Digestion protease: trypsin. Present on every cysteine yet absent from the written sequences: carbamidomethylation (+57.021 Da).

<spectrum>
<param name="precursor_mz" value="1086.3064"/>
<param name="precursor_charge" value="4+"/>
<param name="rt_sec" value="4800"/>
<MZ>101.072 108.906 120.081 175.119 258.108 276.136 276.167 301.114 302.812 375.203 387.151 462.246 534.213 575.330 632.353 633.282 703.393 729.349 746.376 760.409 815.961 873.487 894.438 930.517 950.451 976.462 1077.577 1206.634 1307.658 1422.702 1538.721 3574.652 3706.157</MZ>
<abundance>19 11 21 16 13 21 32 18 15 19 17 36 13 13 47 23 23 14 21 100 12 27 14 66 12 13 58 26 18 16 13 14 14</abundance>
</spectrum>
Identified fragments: y1 175.119, y2 276.167, y3 462.246, y4 575.330, y5 632.353, y6 703.393, y7 760.409, y8 873.487, y9 930.517, y10 1077.577, y11 1206.634, y12 1307.658, y13 1422.702, b3 375.203, b5 633.282, b6 746.376, b8 950.451, b6-NH3 729.349, int QE 258.108, int FQ 276.136, int AND 301.114, int QEE 387.151, immonium Q 101.072, immonium F 120.081
Leading candidate: VFQEEIFGPVVSITTFKDEAEALAIANDTEFGLGAGLWTR
Match probability: 90%
Other contenders: none close
Modifications: none
Mass error: +2.8 ppm
Cleavages seen: 17 of 39
Measured neutral mass: 4341.196 Da